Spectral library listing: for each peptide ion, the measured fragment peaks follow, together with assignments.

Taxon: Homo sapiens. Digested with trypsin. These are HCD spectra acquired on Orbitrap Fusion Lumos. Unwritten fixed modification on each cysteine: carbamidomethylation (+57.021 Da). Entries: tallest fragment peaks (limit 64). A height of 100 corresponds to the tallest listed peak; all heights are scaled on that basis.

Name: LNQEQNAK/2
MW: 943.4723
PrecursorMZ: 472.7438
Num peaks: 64
110.071 5
129.102 29 y1-H2O
130.086 9 y1-NH3
136.076 3
141.065 6
147.112 28 y1
158.092 4
169.060 9
175.118 20
183.112 9
185.092 4
186.087 13
187.144 23
200.139 5 a2
211.107 7 b2-NH3
218.149 6 y2
226.116 3
226.155 11
228.134 9 b2
243.108 6
244.165 100
246.177 5
256.130 6
258.143 3
269.125 3
272.137 3
272.171 33
322.662 8
332.192 7 y3
350.175 3 y6-H2O++
353.653 4
354.143 4
357.249 3
362.160 4
362.658 9
399.178 3
401.187 3
403.244 5
417.221 5
424.255 6
442.241 3 y4-H2O
443.224 6 y4-NH3
454.277 3
456.263 3
460.251 7 y4
463.726 4
529.255 3
546.263 3
547.266 5
589.293 12 y5
643.316 20
644.318 37
699.337 4 y6-H2O
700.331 16 y6-NH3
714.331 13
717.353 9 y6
731.357 7
741.324 3
757.364 3
758.360 9
797.348 5
814.374 6 y7-NH3
831.397 12 y7
883.369 10
Assignment confidence: 99%

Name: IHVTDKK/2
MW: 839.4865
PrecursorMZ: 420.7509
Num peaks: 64
110.071 46 imm H
116.070 28
120.080 25
129.102 100 y1-H2O
130.086 43 y1-NH3
131.118 17
141.066 15
143.081 28
147.112 78 y1
159.076 9
161.092 89
166.061 16
171.076 22
171.112 15
175.119 23
178.312 9
179.048 9
187.107 24
187.144 15
189.087 33
195.088 8
197.128 8
204.134 18
207.097 9
215.103 10
223.154 9 a2
226.118 13
230.150 12
234.123 11
237.134 10
242.150 8
244.129 12
246.127 11
248.160 38
251.150 25 b2
258.145 8
261.156 14
272.125 10
274.123 17
275.207 17 y2
282.146 8
286.103 11
304.114 9
307.144 30
316.152 9
321.670 10
335.193 34
350.219 10 b3
364.208 13 y6++
370.197 10
385.176 12
403.185 12
409.229 9
436.241 50
453.209 12
535.309 16
536.313 39
590.352 19 y5
642.333 32
650.338 18
651.340 68
720.363 12
737.369 10
738.373 62
Assignment confidence: 95%

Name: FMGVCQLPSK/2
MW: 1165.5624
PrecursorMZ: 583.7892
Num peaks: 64
110.071 21
120.081 64 imm F
129.102 47 y1-H2O
130.086 12 y1-NH3
133.043 7 imm C(cam)
136.076 33
143.118 40
147.113 24 y1
157.134 7
158.096 7
169.134 9
171.113 11
175.119 11
178.311 10
185.165 6
196.145 6
197.129 12
201.124 5
203.118 100
204.135 8
214.156 10 QL-CO internal
226.120 5
234.145 15 y2
240.135 6
242.150 6 QL internal
251.122 83 a2
279.117 18 b2
283.144 11
289.097 24 CQ internal
292.130 7
310.177 7
313.187 7 y3-H2O
317.128 7 GVC internal
317.219 10
331.198 74 y3
336.139 17 b3
402.181 11 CQL internal
407.210 7
444.283 14 y4
445.188 10 GVCQ internal
445.278 6
446.271 5
530.276 8
541.246 8
558.272 11
572.338 6 y5
574.300 12
574.793 6
608.341 8
626.287 6
715.349 5 y6-NH3
732.372 40 y6
765.435 8
831.439 9 y7
832.421 8
858.451 7
880.458 8
888.461 88 y8
924.461 10
937.467 5
969.469 8
995.485 15
1019.501 13 y9
1068.548 6
Assignment confidence: 99%

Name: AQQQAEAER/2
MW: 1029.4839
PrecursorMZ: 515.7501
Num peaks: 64
110.071 21
129.066 4
129.102 65
143.118 6
147.113 10
155.082 3
158.093 4 y1-NH3
166.050 7
169.097 5
171.113 3
175.119 25 y1
183.076 23 b2-NH3
200.103 28 b2
201.087 4
212.139 5
218.150 5
230.150 9
239.114 6
240.098 12
244.166 7
257.125 6
267.111 5
272.172 6
290.162 5
297.193 4
304.162 6 y2
308.173 4
311.136 8 b3-NH3
315.203 98
328.162 7 b3
368.157 4
375.200 20 y3
401.215 22
407.197 17 y7-H2O++
416.251 8
429.690 6
430.191 31
439.196 3 b4-NH3
471.226 10 y8-H2O++
477.243 8
497.309 17
497.725 5
504.243 20 y4
575.279 44 y5
592.270 8
593.273 9
603.322 8
685.326 6 y6-H2O
686.315 10 y6-NH3
703.338 40 y6
704.358 18
721.313 12
722.315 22
783.411 3
784.400 4
790.431 6
796.357 4
801.422 100
813.386 10 y7-H2O
814.371 21 y7-NH3
831.396 79 y7
859.374 7
925.400 5
942.428 14 y8-NH3
Assignment confidence: 99%

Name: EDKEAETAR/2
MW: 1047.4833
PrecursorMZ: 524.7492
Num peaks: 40
110.071 10
116.070 4
118.141 3
129.102 100
130.086 7
147.112 10
158.092 7 y1-NH3
175.119 31 y1
199.071 6
226.118 16
230.078 9
235.146 5
244.164 17
245.126 13
262.150 35
282.120 29
303.060 6
321.152 4
337.151 8
347.205 17 y3
402.716 20 y7++
409.221 5
424.190 7
460.230 12 y8++
466.192 8
467.716 6
476.248 21 y4
484.205 23 b4-H2O
490.226 8
495.267 9
506.268 10
506.741 12
507.235 19
515.744 52 parent-H2O++
547.284 80 y5
555.242 6 b5-H2O
658.315 17 y6-H2O
676.326 85 y6
804.417 14 y7
806.326 37
Assignment confidence: 99%